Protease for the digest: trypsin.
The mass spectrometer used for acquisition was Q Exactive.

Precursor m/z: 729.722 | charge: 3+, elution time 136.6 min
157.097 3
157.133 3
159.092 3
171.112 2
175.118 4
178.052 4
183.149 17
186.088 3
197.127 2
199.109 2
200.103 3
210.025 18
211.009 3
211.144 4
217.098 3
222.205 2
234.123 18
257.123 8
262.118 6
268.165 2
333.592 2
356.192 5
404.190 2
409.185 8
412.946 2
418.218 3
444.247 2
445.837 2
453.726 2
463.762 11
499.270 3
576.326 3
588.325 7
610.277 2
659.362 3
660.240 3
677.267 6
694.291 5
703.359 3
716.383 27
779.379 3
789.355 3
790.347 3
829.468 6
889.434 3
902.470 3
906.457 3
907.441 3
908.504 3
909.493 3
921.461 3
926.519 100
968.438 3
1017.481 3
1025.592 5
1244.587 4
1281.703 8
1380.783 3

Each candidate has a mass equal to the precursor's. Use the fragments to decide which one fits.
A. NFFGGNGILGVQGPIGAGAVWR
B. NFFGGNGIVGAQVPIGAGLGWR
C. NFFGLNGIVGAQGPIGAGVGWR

Selected: B, NFFGGNGIVGAQVPIGAGLGWR.

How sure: high
Annotated peaks: 157.10 -> int VG, 159.09 -> imm. W, 171.11 -> int GI, 175.12 -> y1, 183.15 -> int PI-CO, 186.09 -> int GAG, 197.13 -> int VP, 200.10 -> int AQ, 211.14 -> int PI, 234.12 -> a2, 257.12 -> int GAQ, 262.12 -> b2, 268.17 -> int PIG, 356.19 -> int VGAQ, 409.19 -> b3, 418.22 -> y3, 463.76 -> y9(2+), 588.33 -> y5, 659.36 -> y6, 677.27 -> b7-NH3, 694.29 -> b7, 716.38 -> y7, 789.36 -> b8-H2O, 790.35 -> b8-NH3, 829.47 -> y8, 906.46 -> b9, 909.49 -> y9-NH3, 926.52 -> y9, 1017.48 -> b11-NH3, 1025.59 -> y10, 1244.59 -> b13-NH3, 1281.70 -> y13, 1380.78 -> y14